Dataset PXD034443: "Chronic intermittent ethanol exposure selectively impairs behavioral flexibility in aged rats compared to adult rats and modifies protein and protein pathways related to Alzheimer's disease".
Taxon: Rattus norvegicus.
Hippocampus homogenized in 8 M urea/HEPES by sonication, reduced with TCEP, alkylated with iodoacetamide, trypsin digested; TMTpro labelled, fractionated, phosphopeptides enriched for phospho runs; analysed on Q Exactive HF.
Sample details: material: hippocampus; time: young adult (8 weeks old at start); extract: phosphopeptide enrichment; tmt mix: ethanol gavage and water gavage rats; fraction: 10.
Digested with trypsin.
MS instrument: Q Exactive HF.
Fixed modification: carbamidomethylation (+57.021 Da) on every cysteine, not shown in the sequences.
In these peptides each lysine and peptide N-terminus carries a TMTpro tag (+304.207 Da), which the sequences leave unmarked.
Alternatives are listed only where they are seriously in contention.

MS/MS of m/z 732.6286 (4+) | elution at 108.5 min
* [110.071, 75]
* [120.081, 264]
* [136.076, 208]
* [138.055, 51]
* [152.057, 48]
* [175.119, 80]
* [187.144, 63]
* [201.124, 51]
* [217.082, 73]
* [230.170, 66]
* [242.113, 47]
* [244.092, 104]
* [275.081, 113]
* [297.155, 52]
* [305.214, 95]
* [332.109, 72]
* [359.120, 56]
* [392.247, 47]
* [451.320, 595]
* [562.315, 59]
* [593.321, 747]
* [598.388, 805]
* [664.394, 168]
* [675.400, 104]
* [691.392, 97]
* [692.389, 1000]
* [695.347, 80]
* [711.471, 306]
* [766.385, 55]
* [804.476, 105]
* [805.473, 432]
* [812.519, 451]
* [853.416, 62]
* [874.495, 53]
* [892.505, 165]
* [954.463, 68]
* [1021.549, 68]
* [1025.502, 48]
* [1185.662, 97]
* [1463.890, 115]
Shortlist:
  SSNVLSEDQDSYLCNVTLFK (0.99)
Chemical formula: C115[13C]14H205N27[15N]4O43S; Monoisotopic mass: 2926.4879 Da; Error: -0.9 ppm; Matched intensity: 82%; Backbone bonds with an ion: 11 of 19; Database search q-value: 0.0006; Neutral mass: 2926.485 Da; Residues whose order the peaks leave open: S2-N3, D8-L13, C14-V16
Assigned peaks: 120.081: F immonium, 136.076: Y immonium, 201.124: internal LS, 217.082: internal SE, 244.092: internal DQ, 275.081: internal CN, 305.214: intact tag, 332.109: internal SED, 359.120: internal DQD, 392.247: b1, 451.320: y1, 593.321: b3, 598.388: y2, 664.394: a4, 692.389: b4, 711.471: y3, 805.473: b5, 812.519: y4, 874.495: b6-H2O, 892.505: b6, 1021.549: b7, 1185.662: y7